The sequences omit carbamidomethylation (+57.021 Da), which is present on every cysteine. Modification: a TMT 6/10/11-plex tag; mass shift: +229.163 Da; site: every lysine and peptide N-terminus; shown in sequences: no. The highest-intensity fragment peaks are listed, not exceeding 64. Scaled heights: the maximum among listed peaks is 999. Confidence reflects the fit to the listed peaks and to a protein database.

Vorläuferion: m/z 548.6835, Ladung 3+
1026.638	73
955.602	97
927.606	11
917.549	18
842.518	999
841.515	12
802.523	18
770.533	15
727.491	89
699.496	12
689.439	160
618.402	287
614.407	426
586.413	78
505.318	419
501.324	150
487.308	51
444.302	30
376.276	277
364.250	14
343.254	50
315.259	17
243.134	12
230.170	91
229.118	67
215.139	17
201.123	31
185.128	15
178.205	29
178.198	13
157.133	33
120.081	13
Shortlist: {"LTGLLDLALEK": 0.99}
Modifications: only the fixed ones
Calculated monoisotopic mass: 1643.0275 Da
Matched intensity: 97%
Backbone bonds with an ion: 10 of 10
Stretches of unproven order: none
Labelled peaks:
1026.638	73 "b8"
955.602	97 "b7"
927.606	11 "a7"
917.549	18 "y6"
842.518	999 "b6"
841.515	12 "unassigned"
802.523	18 "y5"
770.533	15 "unassigned"
727.491	89 "b5"
699.496	12 "a5"
689.439	160 "y4"
618.402	287 "y3"
614.407	426 "b4"
586.413	78 "a4"
505.318	419 "y2"
501.324	150 "b3"
487.308	51 "y2-H2O"
444.302	30 "b2"
376.276	277 "y1"
364.250	14 "unassigned"
343.254	50 "b1"
315.259	17 "a1"
243.134	12 "int LE"
230.170	91 "intact tag"
229.118	67 "int LD"
215.139	17 "int LE-CO"
201.123	31 "int LD-CO"
185.128	15 "int LA"
178.205	29 "unassigned"
178.198	13 "unassigned"
157.133	33 "int LA-CO"
120.081	13 "unassigned"

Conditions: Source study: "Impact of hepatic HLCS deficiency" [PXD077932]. The sample was prepared from Mus musculus. Sample conditions: run type: fraction series; material: liver; genotype: Hlcs floxed; time: 24 h fasted; tmt mix: eGFP-injected control and iCre-injected Hlcs liver knockout; fraction: 12. Digestion of the proteins employed trypsin. Precursors were fragmented using HCD; instrument: Orbitrap Fusion Lumos.